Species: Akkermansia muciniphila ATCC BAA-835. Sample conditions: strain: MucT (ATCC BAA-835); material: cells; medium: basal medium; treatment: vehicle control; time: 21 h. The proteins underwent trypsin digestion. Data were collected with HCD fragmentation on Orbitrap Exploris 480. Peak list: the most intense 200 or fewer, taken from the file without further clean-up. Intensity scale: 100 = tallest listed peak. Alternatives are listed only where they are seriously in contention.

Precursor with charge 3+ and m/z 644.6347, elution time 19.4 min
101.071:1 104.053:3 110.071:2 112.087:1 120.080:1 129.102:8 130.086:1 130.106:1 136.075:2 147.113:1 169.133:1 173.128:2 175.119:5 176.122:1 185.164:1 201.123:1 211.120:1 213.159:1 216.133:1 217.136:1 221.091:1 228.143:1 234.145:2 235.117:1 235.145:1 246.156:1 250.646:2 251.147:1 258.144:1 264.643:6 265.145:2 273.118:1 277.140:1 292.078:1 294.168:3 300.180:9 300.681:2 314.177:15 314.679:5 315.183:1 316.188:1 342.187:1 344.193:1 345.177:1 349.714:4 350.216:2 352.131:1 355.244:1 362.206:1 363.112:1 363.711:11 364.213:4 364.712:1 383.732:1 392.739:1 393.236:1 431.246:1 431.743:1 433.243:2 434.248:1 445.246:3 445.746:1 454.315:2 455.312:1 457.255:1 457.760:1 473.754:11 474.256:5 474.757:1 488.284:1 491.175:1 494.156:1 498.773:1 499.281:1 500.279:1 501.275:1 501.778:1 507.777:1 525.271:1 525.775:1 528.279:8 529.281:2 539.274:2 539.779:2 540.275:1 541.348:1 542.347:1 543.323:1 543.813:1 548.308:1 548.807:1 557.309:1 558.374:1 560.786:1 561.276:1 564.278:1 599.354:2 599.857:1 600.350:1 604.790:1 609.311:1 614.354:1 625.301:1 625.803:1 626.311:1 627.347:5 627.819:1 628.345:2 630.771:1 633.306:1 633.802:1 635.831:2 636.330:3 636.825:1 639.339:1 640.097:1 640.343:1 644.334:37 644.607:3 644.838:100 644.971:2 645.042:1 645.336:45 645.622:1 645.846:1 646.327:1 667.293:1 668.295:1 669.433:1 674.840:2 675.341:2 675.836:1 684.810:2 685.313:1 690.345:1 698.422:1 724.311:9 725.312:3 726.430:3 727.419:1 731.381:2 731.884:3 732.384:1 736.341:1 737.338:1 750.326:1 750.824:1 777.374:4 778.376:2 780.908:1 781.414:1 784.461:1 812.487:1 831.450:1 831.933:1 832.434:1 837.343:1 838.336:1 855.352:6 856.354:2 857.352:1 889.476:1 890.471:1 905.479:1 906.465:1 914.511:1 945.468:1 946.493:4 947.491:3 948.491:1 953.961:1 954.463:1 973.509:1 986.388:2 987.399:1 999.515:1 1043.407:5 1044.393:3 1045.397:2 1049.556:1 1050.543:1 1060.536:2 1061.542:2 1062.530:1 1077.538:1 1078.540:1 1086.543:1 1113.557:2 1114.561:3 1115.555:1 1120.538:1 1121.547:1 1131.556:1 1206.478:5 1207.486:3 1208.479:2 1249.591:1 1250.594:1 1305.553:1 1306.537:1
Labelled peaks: 101.071 Q immonium, 104.053 M immonium, 110.071 H immonium, 112.087 R-NH3 immonium, 129.102 y1-H2O, 130.086 y1-NH3, 130.106 y1-H2O M+1, 136.075 Y immonium, 147.113 y1, 216.133 y2-H2O, 221.091 int(YG), 234.145 y2, 235.117 int(PH), 264.643 b4 2+, 265.145 b4 2+ M+1, 277.140 b2-NH3, 292.078 int(MGC), 294.168 b2, 314.177 b5 2+, 314.679 b5 2+ M+1, 315.183 b5 2+ M+2, 344.193 y3-H2O, 345.177 y3-NH3, 352.131 int(YGM), 362.206 y3, 363.711 b6 2+, 364.213 b6 2+ M+1, 364.712 b6 2+ M+2, 433.243 y4, 434.248 y4 M+1, 445.246 b7 2+, 445.746 b7 2+ M+1, 473.754 b8 2+, 474.256 b8 2+ M+1, 474.757 b8 2+ M+2, 528.279 b4, 529.281 b4 M+1, 539.274 b9 2+, 539.779 b9 2+ M+1, 564.278 y5, 599.354 a5, 604.790 b10 2+, 627.347 b5, 628.345 b5 M+1, 633.306 b11 2+, 633.802 b11 2+ M+1, 667.293 y6, 668.295 y6 M+1, 684.810 b12 2+, 685.313 b12 2+ M+1, 724.311 y7, 725.312 y7 M+1, 750.326 b13 2+, 750.824 b13 2+ M+1, 837.343 y8-H2O, 838.336 y8-NH3, 855.352 y8, 856.354 y8 M+1, 857.352 y8 M+2, 889.476 b7, 890.471 b7 M+1, 946.493 b8, 947.491 b8 M+1, 948.491 b8 M+2, 986.388 y9, 987.399 y9 M+1, 1043.407 y10, 1077.538 b9, 1078.540 b9 M+1, 1206.478 y11, 1207.486 y11 M+1, 1208.479 y11 M+2, 1305.553 y12
Shortlist:
- HRPHVVYGMMGCMAQSK (prob. 0.99)
Mods: none | Calculated monoisotopic mass: 1930.8787 Da | Precursor error: +1.9 ppm | Matched intensity: 36% | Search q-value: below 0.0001 | Taxon: Akkermansia muciniphila | Order taken from the database: H1-R2, P3-H4
Probably mixed in: RVVVSKDETVIVEGSAKSSDIEAR (4+, m/z 644.35): 175.119 y1, 246.156 y2, 355.244 b3, 454.315 b4, 488.284 y4, 541.348 b5, 690.345 y6, 777.374 y7